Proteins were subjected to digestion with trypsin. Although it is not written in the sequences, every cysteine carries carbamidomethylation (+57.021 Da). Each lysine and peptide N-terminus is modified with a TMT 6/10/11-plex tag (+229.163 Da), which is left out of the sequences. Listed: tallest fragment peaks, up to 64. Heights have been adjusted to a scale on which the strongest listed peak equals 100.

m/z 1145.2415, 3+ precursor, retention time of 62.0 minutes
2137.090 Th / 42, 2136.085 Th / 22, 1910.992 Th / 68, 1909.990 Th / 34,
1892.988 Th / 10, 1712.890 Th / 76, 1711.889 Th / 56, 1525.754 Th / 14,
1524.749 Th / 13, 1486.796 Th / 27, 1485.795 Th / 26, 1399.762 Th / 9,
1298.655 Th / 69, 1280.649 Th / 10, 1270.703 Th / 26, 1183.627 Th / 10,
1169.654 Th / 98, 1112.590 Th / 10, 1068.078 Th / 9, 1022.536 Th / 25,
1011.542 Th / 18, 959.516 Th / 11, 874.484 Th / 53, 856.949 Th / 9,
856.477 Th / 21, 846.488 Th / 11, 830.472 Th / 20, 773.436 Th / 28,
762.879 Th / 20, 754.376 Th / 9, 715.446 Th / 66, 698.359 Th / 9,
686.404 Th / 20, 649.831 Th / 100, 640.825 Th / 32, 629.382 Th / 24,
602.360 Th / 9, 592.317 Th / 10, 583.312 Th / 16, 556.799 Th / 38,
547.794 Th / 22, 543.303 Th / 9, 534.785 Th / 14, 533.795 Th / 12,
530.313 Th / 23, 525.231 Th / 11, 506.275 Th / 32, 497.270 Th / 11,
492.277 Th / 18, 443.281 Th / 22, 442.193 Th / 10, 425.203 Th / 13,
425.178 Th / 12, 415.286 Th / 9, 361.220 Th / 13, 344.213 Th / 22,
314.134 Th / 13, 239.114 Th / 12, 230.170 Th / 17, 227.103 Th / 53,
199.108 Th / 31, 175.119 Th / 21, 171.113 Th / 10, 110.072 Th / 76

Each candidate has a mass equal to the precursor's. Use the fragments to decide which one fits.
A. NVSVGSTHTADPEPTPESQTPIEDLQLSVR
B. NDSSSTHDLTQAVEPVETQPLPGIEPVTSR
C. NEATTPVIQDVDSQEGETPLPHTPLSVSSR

Pick A, NVSVGSTHTADPEPTPESQTPIEDLQLSVR.

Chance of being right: 0.99
Identified fragments:
110.072: immonium H
171.113: internal PT-CO
175.119: y1
199.108: internal PT
227.103: internal PE
230.170: tag ion
239.114: internal TH
314.134: internal PES
344.213: b1
361.220: y3
415.286: a2
425.178: internal HTAD
425.203: internal PEPT
442.193: internal PESQ
443.281: b2
497.270: b8-H2O^2+
506.275: b8^2+
530.313: b3
547.794: b9-H2O^2+
556.799: b9^2+
583.312: b10-H2O^2+
592.317: b10^2+
602.360: y5
629.382: b4
640.825: b11-H2O^2+
649.831: b11^2+
686.404: b5
698.359: b12^2+
715.446: y6
762.879: b13^2+
773.436: b6
830.472: y7
846.488: a7
856.477: b7-H2O
874.484: b7
959.516: y8
1011.542: b8
1112.590: b9
1169.654: y10
1183.627: b10
1270.703: y11
1298.655: b11
1485.795: y13
1486.796: y13 M+1
1524.749: b13
1525.754: b13 M+1
1711.889: y15
1712.890: y15 M+1
1909.990: y17
1910.992: y17 M+1
2136.085: y19
2137.090: y19 M+1